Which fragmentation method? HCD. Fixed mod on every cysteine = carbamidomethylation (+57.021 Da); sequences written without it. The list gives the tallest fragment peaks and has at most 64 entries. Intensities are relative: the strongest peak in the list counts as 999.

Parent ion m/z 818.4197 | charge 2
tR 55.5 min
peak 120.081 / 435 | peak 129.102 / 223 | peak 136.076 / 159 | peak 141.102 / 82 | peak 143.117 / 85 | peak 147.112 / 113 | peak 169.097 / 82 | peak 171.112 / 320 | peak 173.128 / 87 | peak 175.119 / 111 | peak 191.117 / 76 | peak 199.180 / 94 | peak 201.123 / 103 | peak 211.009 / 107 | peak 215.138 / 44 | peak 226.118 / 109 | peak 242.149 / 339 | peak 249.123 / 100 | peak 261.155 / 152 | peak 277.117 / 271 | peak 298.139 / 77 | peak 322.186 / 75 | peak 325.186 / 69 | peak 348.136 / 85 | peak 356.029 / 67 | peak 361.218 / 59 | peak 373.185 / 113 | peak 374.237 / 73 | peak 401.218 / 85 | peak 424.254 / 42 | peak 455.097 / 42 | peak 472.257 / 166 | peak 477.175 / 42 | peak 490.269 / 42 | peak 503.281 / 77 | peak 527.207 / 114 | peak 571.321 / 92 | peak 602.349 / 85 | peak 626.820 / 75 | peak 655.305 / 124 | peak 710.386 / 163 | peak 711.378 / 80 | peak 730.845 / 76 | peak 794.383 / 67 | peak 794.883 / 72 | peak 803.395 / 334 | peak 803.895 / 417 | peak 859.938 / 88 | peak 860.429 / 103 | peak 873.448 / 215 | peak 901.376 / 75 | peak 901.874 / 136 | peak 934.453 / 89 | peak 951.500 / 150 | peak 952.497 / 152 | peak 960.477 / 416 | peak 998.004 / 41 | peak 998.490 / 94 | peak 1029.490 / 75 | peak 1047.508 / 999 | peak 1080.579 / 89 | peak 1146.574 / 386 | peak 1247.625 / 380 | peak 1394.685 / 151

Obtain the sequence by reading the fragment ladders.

Precursor m/z 818.4197 at 2+ works out to 1634.825 Da neutral mass.

y series (read from the C-terminus; start 19.018, water plus a proton):
y1 175.119: +156.101 = R
y2 322.186: +147.067 = F
y? 710.386: +388.200 = residues left unassigned
y? 873.448: +163.062 = Y
y? 960.477: +87.029 = S
y? 1047.508: +87.031 = S
y? 1146.574: +99.066 = V
y? 1247.625: +101.051 = T
y? 1394.685: +147.060 = F
Beyond the last y ion, up to the whole peptide (MH+): 241.15 = a gap that could be L/I + Q

Beginning at a proton (1.007), read the b ions from the N-terminus:
b2 171.112: +170.105 = a gap that could be A + V, or G + L/I
b3 242.149: +71.037 = A
b5 490.269: +248.120 = a gap that could be F + T

Combined: <gap 170.105>AFTVSSY<gap 388.200>FR. These steps give only the mass of each gap.

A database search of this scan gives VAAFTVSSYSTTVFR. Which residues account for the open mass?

170.105: VA, 170.106 by calculation
388.200: STTV, 388.196 by calculation
Peptide mass: 1634.830 Da (calculated).

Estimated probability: 99%
Identified fragments:
| m/z | ion |
|---|---|
| 1047.51 | y9+ |
| 120.08 | imm F |
| 960.48 | y8+ |
| 1146.57 | y10+ |
| 1247.63 | y11+ |
| 242.15 | b3+ |
| 171.11 | b2+ |
| 873.45 | y7+ |
| 472.26 | b5-H2O+ |
| 710.39 | y6+ |
| 136.08 | imm Y |
| 1394.69 | y12+ |
| 175.12 | y1+ |
| 201.12 | int. TV |
| 249.12 | int. FT |
| 571.32 | b6-H2O+ |
| 173.13 | int. TV-CO |
| 143.12 | a2+ |
| 1029.49 | y9-H2O+ |
| 322.19 | y2+ |
| 490.27 | b5+ |